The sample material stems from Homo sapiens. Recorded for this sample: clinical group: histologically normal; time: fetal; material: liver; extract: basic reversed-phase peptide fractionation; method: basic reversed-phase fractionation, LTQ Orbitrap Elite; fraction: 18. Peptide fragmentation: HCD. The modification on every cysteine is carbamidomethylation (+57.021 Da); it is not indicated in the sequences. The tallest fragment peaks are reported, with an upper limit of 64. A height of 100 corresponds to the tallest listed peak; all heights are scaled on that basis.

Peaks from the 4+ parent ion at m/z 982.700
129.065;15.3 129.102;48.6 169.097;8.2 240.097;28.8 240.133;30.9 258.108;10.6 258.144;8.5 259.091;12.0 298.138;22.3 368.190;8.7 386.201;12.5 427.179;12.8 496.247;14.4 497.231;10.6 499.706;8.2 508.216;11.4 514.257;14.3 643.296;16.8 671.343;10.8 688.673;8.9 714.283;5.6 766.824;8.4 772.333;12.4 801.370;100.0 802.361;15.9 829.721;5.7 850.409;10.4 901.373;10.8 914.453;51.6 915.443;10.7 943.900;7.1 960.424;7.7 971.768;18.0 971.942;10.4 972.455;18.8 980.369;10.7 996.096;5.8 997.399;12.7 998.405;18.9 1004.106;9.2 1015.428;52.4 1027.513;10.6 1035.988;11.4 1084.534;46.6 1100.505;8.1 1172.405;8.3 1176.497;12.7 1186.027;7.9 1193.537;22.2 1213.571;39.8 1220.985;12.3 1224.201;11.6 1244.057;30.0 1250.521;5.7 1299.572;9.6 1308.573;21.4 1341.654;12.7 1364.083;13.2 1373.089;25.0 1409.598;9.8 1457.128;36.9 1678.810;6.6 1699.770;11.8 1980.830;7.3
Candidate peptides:
  [Acetyl]-SQKQEEENPAEETGEEKQDTQEKEGILPERAEEA [0.90]
Modifications: acetylation on the N-terminus
Formula: C160H255N45O70
Cleavages seen: 16 of 33
From protein: Alpha-endosulfine (ENSA, O43768)
Protein positions: 2-35
Order taken from the database: S1-Q2, P9-E12, G14-E16, K17-D19, T20-E22, G25-I26, P28-A34
Peaks accounted for:
b(2)-H2O	240.097
b(2)	258.108
PAE internal	298.138
b(3)-H2O	368.190
b(3)	386.201
PAEE internal	427.179
b(4)-H2O	496.247
b(4)-NH3	497.231
b(8)-NH3²⁺	499.706
b(8)²⁺	508.216
b(4)	514.257
b(5)	643.296
y(12)²⁺	671.343
b(6)	772.333
y(7)	801.370
y(22)³⁺	829.721
y(15)²⁺	850.409
b(7)	901.373
y(8)	914.453
y(26)³⁺	971.768
b(8)-H2O	997.399
b(8)-NH3	998.405
b(8)	1015.428
y(18)-NH3²⁺	1027.513
y(18)²⁺	1035.988
y(10)	1084.534
y(21)²⁺	1193.537
y(11)	1213.571
b(21)-NH3²⁺	1220.985
y(32)³⁺	1224.201